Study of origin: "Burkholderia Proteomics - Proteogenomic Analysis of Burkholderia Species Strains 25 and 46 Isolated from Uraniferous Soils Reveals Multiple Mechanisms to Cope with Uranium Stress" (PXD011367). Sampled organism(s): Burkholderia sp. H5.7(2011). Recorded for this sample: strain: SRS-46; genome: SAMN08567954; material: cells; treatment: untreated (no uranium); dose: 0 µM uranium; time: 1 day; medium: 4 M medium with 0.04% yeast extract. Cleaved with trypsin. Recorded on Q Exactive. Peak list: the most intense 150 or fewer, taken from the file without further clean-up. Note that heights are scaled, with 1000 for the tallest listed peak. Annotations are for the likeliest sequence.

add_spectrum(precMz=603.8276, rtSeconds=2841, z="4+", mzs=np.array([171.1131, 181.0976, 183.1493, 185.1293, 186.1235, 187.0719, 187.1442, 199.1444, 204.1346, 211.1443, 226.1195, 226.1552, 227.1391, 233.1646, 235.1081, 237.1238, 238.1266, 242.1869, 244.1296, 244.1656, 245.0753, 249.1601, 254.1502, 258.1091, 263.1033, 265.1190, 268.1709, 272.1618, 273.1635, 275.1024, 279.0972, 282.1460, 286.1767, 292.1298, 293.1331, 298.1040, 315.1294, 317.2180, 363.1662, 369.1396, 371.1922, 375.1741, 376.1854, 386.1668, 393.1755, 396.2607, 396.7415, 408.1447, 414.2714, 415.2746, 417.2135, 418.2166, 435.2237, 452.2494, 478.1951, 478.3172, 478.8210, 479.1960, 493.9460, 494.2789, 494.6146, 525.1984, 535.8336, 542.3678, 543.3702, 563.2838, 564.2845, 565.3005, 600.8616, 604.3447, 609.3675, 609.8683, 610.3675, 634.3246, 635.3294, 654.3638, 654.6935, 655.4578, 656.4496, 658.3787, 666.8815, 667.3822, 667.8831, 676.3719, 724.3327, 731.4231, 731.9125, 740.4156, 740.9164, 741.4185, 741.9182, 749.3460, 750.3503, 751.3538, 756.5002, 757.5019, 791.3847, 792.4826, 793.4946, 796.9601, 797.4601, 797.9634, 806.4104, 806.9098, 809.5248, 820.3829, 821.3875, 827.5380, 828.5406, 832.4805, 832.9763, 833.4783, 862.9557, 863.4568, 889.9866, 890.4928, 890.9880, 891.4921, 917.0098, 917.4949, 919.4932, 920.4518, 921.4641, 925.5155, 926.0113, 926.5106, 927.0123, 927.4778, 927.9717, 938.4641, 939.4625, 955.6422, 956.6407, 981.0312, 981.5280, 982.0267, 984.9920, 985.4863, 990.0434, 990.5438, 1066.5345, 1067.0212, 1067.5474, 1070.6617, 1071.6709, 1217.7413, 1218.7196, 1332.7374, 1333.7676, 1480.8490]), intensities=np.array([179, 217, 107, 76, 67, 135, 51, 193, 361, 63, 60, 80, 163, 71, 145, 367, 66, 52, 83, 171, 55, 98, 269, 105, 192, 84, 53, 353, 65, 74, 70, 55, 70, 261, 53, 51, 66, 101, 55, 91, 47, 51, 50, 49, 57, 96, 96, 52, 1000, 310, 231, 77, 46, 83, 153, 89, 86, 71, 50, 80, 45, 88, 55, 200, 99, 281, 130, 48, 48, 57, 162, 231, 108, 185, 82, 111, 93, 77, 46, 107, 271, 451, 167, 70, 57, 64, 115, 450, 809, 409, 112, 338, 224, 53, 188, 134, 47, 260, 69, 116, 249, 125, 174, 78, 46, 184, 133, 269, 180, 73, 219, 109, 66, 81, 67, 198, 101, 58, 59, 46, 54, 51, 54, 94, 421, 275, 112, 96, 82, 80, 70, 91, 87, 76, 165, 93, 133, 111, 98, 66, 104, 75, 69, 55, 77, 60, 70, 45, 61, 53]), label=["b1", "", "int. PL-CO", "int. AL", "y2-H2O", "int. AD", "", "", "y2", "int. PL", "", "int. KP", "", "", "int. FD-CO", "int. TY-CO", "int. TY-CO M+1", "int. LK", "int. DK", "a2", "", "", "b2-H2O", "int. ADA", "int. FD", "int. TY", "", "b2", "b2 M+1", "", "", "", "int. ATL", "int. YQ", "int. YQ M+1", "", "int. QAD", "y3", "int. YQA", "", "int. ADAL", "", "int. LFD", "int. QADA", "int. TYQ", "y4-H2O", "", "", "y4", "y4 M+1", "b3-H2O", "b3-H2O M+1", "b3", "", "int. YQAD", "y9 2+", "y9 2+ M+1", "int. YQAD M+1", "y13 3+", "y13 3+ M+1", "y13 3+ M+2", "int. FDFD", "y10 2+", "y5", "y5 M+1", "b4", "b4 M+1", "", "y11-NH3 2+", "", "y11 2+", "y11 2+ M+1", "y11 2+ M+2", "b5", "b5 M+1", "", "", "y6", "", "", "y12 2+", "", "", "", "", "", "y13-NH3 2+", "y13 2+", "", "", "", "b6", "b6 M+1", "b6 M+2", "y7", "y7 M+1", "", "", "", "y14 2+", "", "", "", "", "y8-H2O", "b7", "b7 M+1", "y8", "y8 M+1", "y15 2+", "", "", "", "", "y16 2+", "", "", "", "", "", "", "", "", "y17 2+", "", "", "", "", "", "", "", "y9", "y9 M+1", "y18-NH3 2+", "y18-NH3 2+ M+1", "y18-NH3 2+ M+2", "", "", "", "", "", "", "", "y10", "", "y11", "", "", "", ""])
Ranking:
1) [Carbamidomethyl]-ITYQADALFDFDKATLKPLGK - good, 85%
Chemical formula: C112H174N26O33
Monoisotopic mass: 2411.2737 Da